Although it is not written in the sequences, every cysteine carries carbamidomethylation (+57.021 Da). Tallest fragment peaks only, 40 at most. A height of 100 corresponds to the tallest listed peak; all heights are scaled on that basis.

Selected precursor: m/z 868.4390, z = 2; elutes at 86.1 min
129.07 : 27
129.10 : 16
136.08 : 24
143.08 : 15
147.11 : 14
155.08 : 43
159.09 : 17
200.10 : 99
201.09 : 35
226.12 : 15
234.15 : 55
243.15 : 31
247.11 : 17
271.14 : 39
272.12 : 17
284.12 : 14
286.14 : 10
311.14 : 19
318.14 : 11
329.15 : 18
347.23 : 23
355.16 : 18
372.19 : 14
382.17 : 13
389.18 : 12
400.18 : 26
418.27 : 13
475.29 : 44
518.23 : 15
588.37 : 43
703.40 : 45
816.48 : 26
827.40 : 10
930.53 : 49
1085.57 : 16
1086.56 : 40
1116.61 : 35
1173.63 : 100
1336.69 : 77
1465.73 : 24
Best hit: AGAAEYGWNIDLGAISK
Confidence in the match: 99%
Modifications: none | Share of listed intensity explained: 80% | Backbone bonds with an ion: 15 of 16 | Order not shown by the fragments: A1-G2
Annotation: 147.11: y_1, 234.15: y_2, 347.23: y_3, 418.27: y_4, 475.29: y_5, 588.37: y_6, 703.40: y_7, 816.48: y_8, 930.53: y_9, 1116.61: y_10, 1173.63: y_11, 1336.69: y_12, 1465.73: y_13, 129.07: b_2, 200.10: b_3, 271.14: b_4, 400.18: b_5, 129.10: y_1-H2O, 382.17: b_5-H2O, 243.15: a_4, 372.19: a_5, 143.08: int AA, 201.09: int AE, 272.12: int AAE, 286.14: int DLG, 329.15: int GAAE, 136.08: Y immonium, 159.09: W immonium

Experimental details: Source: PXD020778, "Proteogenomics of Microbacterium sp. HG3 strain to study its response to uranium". The origin of the sample is Microbacterium sp. Sample details: strain: HG3. Protein digestion was performed with trypsin. Instrument of acquisition: Q Exactive HF.